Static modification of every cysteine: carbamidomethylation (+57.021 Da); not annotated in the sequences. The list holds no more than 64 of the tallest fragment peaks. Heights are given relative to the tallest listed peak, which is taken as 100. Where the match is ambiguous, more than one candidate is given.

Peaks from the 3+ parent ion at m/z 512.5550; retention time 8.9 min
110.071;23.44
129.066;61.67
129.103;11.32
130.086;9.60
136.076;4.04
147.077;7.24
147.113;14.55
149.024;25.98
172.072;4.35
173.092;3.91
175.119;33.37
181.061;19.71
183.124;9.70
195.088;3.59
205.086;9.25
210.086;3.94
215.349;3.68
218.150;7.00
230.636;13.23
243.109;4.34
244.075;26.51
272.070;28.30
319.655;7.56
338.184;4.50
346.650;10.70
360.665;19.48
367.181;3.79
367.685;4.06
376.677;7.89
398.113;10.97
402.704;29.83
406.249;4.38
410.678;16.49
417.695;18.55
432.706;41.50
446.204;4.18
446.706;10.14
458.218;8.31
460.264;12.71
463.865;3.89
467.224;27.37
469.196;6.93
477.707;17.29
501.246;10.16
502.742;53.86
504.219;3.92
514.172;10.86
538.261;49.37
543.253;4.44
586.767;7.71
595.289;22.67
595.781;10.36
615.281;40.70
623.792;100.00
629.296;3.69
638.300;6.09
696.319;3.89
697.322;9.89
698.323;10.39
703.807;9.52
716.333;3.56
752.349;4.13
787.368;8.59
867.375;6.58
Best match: ECGNAAEASADRER
Assignment confidence: 99%
Next best: -
Monoisotopic mass: 1534.6430 Da | Organism: Frankia alni | Order taken from the database: S9-D11, R12-E13
Assignments: 172.072 [internal GN], 175.119 [y_1], 230.636 [y_3^2], 243.109 [internal GNA], 272.070 [b_2-H2O], 367.181 [y_6^2], 402.704 [y_7^2], 458.218 [y_8-H2O^2], 460.264 [y_3], 467.224 [y_8^2], 502.742 [y_9^2], 514.172 [b_5-H2O], 538.261 [y_10^2], 586.767 [y_11-NH3^2], 595.289 [y_11^2], 615.281 [y_12-NH3^2], 623.792 [y_12^2], 629.296 [y_5-NH3], 703.807 [y_13^2], 716.333 [y_6-NH3], 787.368 [y_7-NH3]

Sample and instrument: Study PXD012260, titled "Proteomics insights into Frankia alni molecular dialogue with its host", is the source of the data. Taxon: Frankia alni ACN14a. Sample details: strain: ACN14a. The peptides result from digestion with trypsin. The instrument was Q Exactive.